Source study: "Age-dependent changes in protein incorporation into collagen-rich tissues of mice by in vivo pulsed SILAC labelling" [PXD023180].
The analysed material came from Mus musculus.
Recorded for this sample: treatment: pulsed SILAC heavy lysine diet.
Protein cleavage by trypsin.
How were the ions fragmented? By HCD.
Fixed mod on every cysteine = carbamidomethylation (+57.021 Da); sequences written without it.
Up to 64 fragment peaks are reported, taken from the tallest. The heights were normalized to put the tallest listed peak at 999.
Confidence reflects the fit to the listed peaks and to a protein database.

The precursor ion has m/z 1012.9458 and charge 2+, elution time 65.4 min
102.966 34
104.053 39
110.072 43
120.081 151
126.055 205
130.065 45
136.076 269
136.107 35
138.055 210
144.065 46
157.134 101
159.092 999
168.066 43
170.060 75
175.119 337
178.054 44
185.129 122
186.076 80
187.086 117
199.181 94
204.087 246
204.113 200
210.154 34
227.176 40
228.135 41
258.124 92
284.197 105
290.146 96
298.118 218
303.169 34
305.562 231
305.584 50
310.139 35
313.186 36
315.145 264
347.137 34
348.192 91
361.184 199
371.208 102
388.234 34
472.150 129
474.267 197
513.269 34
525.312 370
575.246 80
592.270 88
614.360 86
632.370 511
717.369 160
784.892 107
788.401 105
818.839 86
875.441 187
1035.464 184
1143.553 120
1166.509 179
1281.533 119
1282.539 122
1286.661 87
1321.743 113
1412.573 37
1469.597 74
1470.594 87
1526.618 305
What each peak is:
175.119 y1 +R
290.146 y2 +D
361.184 y3 +A
474.267 y4 +L
717.369 y6 +GW
788.401 y7 +A
875.441 y8 +S
1035.464 y9 +C
1166.509 y10 +M
1281.533 y11 +D
1412.573 y12 +M
1469.597 y13 +G
1526.618 y14 +G
185.129 b2 +LA
371.208 b3 +W
575.246 y10-NH3 2+
818.839 y15-H2O 2+
157.134 a2
258.124 internal AW
315.145 internal WQ
104.053 M immonium
159.092 W immonium
1282.539 y11 isotope
1470.594 y13 isotope
Putative peptide: LAWQGGMDMCSAGWLADR (0.99)
Modified residues: only the fixed ones
Formula: C86H129N25O26S3
Calculated mass: 2023.8703 Da
Bonds covered: 15 of 17
Source protein: Aggrecan core protein (Acan, Q61282)
Species: Mus musculus
Residues the ladder does not order: L1-A2, G13-W14